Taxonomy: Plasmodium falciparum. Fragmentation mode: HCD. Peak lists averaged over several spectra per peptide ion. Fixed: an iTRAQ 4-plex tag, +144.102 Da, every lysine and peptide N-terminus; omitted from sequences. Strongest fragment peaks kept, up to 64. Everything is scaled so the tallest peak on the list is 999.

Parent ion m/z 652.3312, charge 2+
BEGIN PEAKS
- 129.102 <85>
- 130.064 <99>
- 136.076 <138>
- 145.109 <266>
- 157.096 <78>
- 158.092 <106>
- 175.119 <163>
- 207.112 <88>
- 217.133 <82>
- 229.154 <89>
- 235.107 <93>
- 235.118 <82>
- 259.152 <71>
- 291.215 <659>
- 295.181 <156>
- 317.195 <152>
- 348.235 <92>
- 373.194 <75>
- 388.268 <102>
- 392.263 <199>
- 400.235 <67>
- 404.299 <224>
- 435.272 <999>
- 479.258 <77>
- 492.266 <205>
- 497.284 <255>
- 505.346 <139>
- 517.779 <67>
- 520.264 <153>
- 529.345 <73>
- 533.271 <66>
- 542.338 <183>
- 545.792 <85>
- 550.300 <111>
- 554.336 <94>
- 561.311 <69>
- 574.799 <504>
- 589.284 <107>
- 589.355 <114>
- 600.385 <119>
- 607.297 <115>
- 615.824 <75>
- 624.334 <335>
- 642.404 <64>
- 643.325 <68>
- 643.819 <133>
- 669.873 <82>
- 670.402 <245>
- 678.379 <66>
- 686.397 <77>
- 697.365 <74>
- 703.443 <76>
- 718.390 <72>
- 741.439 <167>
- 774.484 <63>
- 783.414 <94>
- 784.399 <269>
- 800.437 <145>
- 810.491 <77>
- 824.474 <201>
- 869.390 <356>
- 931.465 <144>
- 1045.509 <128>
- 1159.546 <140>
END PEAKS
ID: NNFSFDFLR [very high, 99%]
Modifications: only the fixed ones
Share of listed intensity explained: 37%
Bond coverage: 7 of 8
Annotated peaks: 435.272 [y3]; 869.390 [b6]; 784.399 [y6]; 145.109 [intact tag]; 492.266 [a3]; 175.119 [y1]; 520.264 [b3]; 931.465 [y7]; 643.819 [precursor-NH3 2+]; 1045.509 [y8]; 607.297 [b4]; 550.300 [y4]; 589.284 [b4-H2O]; 158.092 [y1-NH3]; 373.194 [b2]; 697.365 [y5]; 259.152 [b1]; 643.325 [precursor-H2O 2+]; 533.271 [y4-NH3]